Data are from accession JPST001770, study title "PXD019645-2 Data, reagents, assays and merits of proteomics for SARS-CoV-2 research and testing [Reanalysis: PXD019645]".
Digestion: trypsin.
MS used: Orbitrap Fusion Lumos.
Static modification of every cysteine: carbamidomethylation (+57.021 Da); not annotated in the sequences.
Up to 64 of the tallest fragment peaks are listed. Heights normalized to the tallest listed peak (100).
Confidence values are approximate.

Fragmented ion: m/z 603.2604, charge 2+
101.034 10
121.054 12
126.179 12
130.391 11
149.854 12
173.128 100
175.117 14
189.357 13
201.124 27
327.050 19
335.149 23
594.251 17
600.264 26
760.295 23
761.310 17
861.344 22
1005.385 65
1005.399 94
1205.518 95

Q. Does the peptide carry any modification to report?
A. No modifications to list.

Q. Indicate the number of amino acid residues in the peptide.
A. The peptide is 10 residues long.

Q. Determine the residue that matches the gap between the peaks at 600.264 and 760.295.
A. The match is cysteine (C) with carbamidomethylation: gap 160.031, residue mass 160.031.

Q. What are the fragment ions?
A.
  175.117 y1 +R
  335.149 y2 +C
  600.264 y4 +HQ
  760.295 y5 +C
  861.344 y6 +T
  1005.399 y8 +GS
  201.124 b2 +SL
  173.128 a2
  594.251 p-H2O²⁺
  1205.518 p

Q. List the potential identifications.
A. SLGSTCHQCR
Estimated confidence: 99%

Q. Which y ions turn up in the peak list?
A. y1, y2, y4, y5, y6 and y8.

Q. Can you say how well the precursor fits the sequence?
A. m/z (calc) = 603.2611; error = -1.2 ppm.

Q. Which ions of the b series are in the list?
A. b2.